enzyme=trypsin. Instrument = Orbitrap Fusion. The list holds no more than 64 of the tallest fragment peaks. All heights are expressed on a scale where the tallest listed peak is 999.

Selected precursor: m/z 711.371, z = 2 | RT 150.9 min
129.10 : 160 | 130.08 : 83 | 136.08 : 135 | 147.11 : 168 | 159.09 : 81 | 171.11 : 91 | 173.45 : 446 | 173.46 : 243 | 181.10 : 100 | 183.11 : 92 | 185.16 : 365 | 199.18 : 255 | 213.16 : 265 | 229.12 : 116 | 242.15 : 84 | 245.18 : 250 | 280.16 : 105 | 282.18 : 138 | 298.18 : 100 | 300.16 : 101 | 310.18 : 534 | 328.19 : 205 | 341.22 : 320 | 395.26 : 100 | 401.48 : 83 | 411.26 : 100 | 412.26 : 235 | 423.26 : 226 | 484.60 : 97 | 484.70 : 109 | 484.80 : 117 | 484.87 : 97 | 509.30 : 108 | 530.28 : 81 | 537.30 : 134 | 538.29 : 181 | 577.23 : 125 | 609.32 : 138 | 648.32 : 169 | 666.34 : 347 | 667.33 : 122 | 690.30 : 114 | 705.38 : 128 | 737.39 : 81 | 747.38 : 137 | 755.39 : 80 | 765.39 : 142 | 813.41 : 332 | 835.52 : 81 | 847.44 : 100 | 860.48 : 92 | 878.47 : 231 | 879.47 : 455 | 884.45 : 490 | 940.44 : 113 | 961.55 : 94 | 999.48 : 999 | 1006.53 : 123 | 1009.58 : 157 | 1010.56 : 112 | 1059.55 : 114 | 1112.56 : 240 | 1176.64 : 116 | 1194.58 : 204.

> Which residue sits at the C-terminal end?
Lysine, i.e. K.

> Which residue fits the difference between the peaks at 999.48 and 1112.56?
The match is leucine or isoleucine (L/I): gap 113.08, residue mass 113.08.

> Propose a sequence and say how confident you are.
(pyro)-QVVIDAFENIYK - 99%

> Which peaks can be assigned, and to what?
147.11 y1, 537.30 y4, 666.34 y5, 813.41 y6, 884.45 y7, 310.18 b3, 423.26 b4, 538.29 b5, 609.32 b6, 999.48 b9, 1112.56 b10, 129.10 y1-H2O, 130.08 y1-NH3, 183.11 a2, 282.18 a3, 395.26 a4, 300.16 int IDA, 328.19 int VID, 136.08 imm(Y)
Probably mixed in: VIQAPPSWPTVIL [z=2] - 213.16 b2, 245.18 y2, 341.22 b3, 412.26 b4, 509.30 b5, 879.47 b8, 1176.64 b11